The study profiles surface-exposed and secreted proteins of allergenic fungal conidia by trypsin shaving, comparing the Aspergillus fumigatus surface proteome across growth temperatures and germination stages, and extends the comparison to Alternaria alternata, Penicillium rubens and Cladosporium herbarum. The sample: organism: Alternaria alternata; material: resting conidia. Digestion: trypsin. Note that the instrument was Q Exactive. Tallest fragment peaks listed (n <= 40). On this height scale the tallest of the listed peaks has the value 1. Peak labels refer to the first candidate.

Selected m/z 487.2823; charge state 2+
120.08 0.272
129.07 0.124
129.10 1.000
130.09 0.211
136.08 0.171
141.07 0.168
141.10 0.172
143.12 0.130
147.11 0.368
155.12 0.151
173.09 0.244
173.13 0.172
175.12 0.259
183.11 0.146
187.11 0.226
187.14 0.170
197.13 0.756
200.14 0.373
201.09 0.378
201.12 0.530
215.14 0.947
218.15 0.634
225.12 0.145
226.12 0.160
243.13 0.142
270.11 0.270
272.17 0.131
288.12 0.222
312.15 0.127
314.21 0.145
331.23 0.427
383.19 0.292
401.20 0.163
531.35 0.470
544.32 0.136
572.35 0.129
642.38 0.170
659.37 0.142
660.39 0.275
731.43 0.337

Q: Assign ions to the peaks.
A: y1 (147.11) | y2 (218.15) | y3 (331.23) | y5 (531.35) | y6 (660.39) | y7 (731.43) | b2 (243.13) | y1-H2O (129.10) | y1-NH3 (130.09) | y2-H2O (200.14) | y2-NH3 (201.12) | y3-NH3 (314.21) | y6-H2O (642.38) | b2-H2O (225.12) | a2 (215.14) | int AE-CO (173.09) | int AE (201.09) | int AES-H2O (270.11) | int AES (288.12) | int LAES (401.20)

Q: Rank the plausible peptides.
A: ELAESIIAK, probability 0.99

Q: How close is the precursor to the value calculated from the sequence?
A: Theoretical m/z = 487.2819, thus error = +0.9 ppm.

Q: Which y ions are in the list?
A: y1, y2, y3, y5, y6 and y7.

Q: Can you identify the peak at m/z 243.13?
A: The identity of the m/z 243.13 peak is b2: the first 2 residues (EL), charge 1+.

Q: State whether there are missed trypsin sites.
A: No site was missed.